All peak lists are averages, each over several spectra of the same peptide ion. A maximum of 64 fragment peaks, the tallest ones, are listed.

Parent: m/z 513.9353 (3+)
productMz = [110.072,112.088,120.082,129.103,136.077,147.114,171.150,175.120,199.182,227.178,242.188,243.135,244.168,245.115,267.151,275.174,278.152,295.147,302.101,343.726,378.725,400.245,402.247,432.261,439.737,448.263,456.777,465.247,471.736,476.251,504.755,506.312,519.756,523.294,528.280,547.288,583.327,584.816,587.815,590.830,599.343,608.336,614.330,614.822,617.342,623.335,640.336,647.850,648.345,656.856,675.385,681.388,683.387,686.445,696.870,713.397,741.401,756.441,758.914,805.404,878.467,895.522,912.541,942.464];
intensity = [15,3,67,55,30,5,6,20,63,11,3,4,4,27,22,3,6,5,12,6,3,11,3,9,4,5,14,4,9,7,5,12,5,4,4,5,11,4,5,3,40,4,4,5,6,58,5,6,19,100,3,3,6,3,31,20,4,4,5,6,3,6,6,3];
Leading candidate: FFAERVDKDAVSR, probability 99%
Modified residues: none
Formula: C68H106N20O21
Intensity explained: 29%
From protein: Asparagine--tRNA ligase (asnS, P0A8M0)
Residues whose order the peaks leave open: R5-D7, A10-S12
Fragment ions:
- imm R-NH3, 112.088
- imm F, 120.082
- y1, 175.120
- a2, 267.151
- b2, 295.147
- y4, 432.261
- y9^2, 523.294
- y5, 547.288
- y10^2, 587.815
- y11-H2O^2, 614.330
- y11-NH3^2, 614.822
- y11^2, 623.335
- y6, 675.385
- y12^2, 696.870

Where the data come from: The analysed material came from Escherichia coli. The spectra were recorded with HCD fragmentation.